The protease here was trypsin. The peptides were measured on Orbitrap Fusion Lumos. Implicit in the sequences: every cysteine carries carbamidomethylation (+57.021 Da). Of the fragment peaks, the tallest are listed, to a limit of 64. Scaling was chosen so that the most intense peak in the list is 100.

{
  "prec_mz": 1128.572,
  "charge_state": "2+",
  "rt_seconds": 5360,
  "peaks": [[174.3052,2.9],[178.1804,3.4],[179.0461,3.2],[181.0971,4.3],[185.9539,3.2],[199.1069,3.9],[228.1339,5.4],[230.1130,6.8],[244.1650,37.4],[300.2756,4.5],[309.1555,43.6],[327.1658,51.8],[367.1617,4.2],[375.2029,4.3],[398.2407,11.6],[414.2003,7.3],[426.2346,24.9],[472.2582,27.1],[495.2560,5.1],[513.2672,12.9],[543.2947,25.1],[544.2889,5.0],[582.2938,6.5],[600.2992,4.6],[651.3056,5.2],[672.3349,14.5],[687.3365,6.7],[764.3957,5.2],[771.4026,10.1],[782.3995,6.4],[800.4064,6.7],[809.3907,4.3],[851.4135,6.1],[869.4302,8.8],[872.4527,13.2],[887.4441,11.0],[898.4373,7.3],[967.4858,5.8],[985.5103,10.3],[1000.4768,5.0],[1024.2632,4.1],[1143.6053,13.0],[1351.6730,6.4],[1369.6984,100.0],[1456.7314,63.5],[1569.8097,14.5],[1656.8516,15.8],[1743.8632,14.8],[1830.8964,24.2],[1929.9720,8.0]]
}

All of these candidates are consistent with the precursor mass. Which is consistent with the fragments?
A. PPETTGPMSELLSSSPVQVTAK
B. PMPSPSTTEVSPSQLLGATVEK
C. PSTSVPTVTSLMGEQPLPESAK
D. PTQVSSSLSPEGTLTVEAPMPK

D, sequence PTQVSSSLSPEGTLTVEAPMPK. Tally of matched b and y ions: 0 for A, 0 for B, 0 for C and 23 for D.

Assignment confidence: 0.99
Labelled peaks:
244.1650  y2
375.2029  y3
472.2582  y4
543.2947  y5
672.3349  y6
771.4026  y7
872.4527  y8
1143.6053  y11
1369.6984  y13
1456.7314  y14
1569.8097  y15
1656.8516  y16
1743.8632  y17
1830.8964  y18
1929.9720  y19
199.1069  b2
327.1658  b3
426.2346  b4
513.2672  b5
600.2992  b6
687.3365  b7
800.4064  b8
887.4441  b9
1351.6730  y13-H2O
181.0971  b2-H2O
309.1555  b3-H2O
495.2560  b5-H2O
582.2938  b6-H2O
782.3995  b8-H2O
869.4302  b9-H2O
967.4858  b10-NH3
398.2407  a4
228.1339  internal QV
230.1130  internal TQ